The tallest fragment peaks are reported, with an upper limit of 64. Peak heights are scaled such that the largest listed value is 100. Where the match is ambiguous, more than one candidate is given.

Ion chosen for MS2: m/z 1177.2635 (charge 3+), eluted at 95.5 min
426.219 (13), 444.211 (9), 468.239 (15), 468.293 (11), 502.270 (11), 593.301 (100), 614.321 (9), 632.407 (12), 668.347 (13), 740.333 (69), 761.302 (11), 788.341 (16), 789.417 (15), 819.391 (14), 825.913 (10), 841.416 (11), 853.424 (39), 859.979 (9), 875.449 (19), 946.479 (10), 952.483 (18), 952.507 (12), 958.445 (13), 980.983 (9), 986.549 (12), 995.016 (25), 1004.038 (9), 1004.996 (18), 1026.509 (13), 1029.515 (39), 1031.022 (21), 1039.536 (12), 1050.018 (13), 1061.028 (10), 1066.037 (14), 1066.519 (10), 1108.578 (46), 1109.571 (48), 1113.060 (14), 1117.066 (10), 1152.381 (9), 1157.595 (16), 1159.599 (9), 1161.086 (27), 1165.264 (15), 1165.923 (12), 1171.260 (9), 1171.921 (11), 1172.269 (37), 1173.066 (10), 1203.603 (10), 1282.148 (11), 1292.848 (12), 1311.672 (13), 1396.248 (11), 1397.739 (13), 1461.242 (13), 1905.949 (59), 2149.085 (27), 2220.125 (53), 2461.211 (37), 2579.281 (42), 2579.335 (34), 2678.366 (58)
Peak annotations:
b5-H2O: 468.239
b10-NH3++: 502.270
y5: 593.301
b13++: 668.347
y6: 740.333
y7: 853.424
b17++: 875.449
y8: 952.483
b20-H2O++: 995.016
b21-NH3++: 1031.022
b21++: 1039.536
b22-H2O++: 1066.037
b22-NH3++: 1066.519
y10: 1108.578
y10 13C: 1109.571
b24++: 1161.086
prec-H2O+++: 1171.260
y24-NH3++: 1203.603
y26-H2O++: 1282.148
b19: 1905.949
b22: 2149.085
b23: 2220.125
b26-H2O: 2461.211
First choice: VAVSEVVHQASLDVDEAGVTAAATTGVVLM(ox)PFSSR
Certainty: 90%
Monoisotopic mass: 3528.7770 Da | Measured neutral mass: 3528.769 Da | Stretches of unproven order: V1-D13, V14-A17, G18-V19, T20-A21, G26-V27, P31-R35

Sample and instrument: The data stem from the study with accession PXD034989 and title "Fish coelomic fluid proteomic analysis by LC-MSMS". Protease used: trypsin. Acquired on timsTOF Pro.